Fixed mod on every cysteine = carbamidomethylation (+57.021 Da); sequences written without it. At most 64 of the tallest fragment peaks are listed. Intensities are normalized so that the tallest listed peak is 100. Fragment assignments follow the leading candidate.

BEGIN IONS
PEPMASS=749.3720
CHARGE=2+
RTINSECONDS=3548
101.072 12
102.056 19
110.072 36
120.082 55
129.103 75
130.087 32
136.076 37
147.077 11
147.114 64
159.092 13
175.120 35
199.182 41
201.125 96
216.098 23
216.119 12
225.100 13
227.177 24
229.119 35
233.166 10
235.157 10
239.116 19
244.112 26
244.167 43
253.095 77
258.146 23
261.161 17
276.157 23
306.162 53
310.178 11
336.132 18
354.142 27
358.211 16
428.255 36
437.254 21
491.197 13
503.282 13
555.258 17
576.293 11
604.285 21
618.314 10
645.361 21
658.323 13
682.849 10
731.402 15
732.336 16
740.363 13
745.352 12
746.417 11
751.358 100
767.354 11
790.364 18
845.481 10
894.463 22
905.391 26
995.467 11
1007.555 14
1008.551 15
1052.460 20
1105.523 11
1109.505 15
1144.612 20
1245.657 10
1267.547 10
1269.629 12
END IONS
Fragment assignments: 147.114 (y1), 276.157 (y2), 503.282 (y4), 618.314 (y5), 731.402 (y6), 894.463 (y7), 1007.555 (y8), 1144.612 (y9), 1245.657 (y10), 253.095 (b2), 354.142 (b3), 491.197 (b4), 604.285 (b5), 767.354 (b6), 995.467 (b8), 1109.505 (b9), 555.258 (b9²⁺), 129.103 (y1-H2O), 130.087 (y1-NH3), 258.146 (y2-H2O), 682.849 (y11-H2O²⁺), 336.132 (b3-H2O), 225.100 (a2), 576.293 (a5), 740.363 (parent-H2O²⁺), 102.056 (imm. E), 110.072 (imm. H), 136.076 (imm. Y), 1008.551 (y8 M+1)
Likeliest peptide: DHTHLYLDNLEK
Certainty: confident, 99%
Formula: C66H100N18O22 | Monoisotopic mass: 1496.7260 Da | Bonds covered: 10 of 11 | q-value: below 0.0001 | From protein: Enhancer of translation termination 1 (ETT1, Q5A0J9) | Position in protein: 277-288 | Taxon: Candida albicans | Observed mass: 1496.729 Da
Probable co-eluting peptide: DITNFDSDTENPK (2+, m/z 748.33): 229.119 (b2), 244.167 (y2), 358.211 (y3), 790.364 (y7), 905.391 (y8), 1052.460 (y9), 1267.547 (y11)

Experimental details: The origin of the sample is Candida albicans. Recorded for this sample: material: isolated mitochondria; extract: FASP trypsin digest. Protease: trypsin. Tandem mass spectra were obtained on LTQ Orbitrap Elite by means of HCD fragmentation.